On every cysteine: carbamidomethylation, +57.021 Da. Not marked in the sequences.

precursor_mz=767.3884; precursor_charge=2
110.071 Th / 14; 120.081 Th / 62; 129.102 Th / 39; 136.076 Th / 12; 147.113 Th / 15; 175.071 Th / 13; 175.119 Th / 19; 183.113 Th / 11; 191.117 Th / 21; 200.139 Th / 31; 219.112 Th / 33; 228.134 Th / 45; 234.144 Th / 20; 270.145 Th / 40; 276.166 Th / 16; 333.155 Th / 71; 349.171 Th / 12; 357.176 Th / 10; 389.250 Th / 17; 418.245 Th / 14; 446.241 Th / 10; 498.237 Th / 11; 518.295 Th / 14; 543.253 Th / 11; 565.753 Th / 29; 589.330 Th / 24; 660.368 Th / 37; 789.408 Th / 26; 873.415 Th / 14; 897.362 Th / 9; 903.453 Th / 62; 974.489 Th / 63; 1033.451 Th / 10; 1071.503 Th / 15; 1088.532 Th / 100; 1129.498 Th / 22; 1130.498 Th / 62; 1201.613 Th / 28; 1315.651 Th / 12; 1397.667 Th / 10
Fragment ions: y1 = 175.119 | y2 = 276.166 | y3 = 389.250 | y4 = 518.295 | y5 = 589.330 | y6 = 660.368 | y7 = 789.408 | y8 = 903.453 | y9 = 974.489 | y10 = 1088.532 | y11 = 1201.613 | y12 = 1315.651 | b2 = 219.112 | b3 = 333.155 | b4 = 446.241 | y10-NH3 = 1071.503 | b5-NH3 = 543.253 | a2 = 191.117 | a4 = 418.245 | int NL-CO = 200.139 | int NL = 228.134 | immonium F = 120.081
Top candidate: FANLNANEAAEITR
Estimated confidence: secure, 99%
Alternatives: none in contention
Molecular formula: C65H104N20O23; Theoretical neutral mass: 1532.7583 Da; Error: +2.6 ppm; Explained intensity: 67%; Backbone bonds with an ion: 12 of 13; Taxon: Nasonia vitripennis; Measured neutral mass: 1532.762 Da

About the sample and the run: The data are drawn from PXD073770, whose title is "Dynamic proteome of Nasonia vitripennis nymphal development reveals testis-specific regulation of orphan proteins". The origin of the sample is Nasonia vitripennis. Digestion: trypsin. Tandem mass spectra were obtained on Q Exactive HF.